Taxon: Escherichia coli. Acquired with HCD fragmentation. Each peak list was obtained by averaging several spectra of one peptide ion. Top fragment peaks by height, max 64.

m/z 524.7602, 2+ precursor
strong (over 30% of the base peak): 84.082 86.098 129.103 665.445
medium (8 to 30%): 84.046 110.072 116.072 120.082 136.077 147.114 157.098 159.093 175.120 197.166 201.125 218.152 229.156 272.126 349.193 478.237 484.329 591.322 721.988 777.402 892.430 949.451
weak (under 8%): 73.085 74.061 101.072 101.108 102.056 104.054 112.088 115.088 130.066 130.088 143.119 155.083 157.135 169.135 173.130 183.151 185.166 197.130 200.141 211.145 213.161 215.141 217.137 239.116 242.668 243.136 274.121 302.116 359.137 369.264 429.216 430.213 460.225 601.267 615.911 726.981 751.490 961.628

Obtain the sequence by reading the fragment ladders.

The 2+ precursor at m/z 524.7602 corresponds to a neutral mass of 1047.506 Da.

Reading the y ions from the C-terminus, with water plus a proton (19.018) as the start:
y1 147.114: +128.096 = K
y2 218.152: +71.038 = A
y3 349.193: +131.041 = M
y4 478.237: +129.044 = E
y5 591.322: +113.085 = L/I
y6 777.402: +186.080 = W
y7 892.430: +115.028 = D
y8 949.451: +57.021 = G
Interval from the last y ion to the full peptide (MH+): 99.06 = V

b ions: N-terminus first, starting mass one proton (1.007):
b 157.098: +156.091 = a gap that could be R, or G + V
b 272.126: +115.028 = D

Spectrum assigned to VGDWLEMAK (calc. 1047.506 Da). These steps cannot tell L from I.

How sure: 99%
Ion assignments:
| m/z | ion |
|---|---|
| 84.05 | immonium E-H2O |
| 84.08 | immonium K-NH3 |
| 86.10 | immonium L/I |
| 101.11 | immonium K |
| 102.06 | immonium E |
| 104.05 | immonium M |
| 129.10 | a2 |
| 130.09 | y1-NH3 |
| 147.11 | y1 |
| 157.10 | b2 |
| 159.09 | immonium W |
| 200.14 | y2-H2O |
| 201.13 | y2-NH3 |
| 215.14 | internal LE-CO |
| 218.15 | y2 |
| 243.14 | internal LE |
| 272.13 | b3 |
| 274.12 | internal DW-CO |
| 302.12 | internal DW |
| 349.19 | y3 |
| 359.14 | internal GDW |
| 429.22 | internal WLE |
| 460.23 | y4-H2O |
| 478.24 | y4 |
| 591.32 | y5 |
| 777.40 | y6 |
| 892.43 | y7 |
| 949.45 | y8 |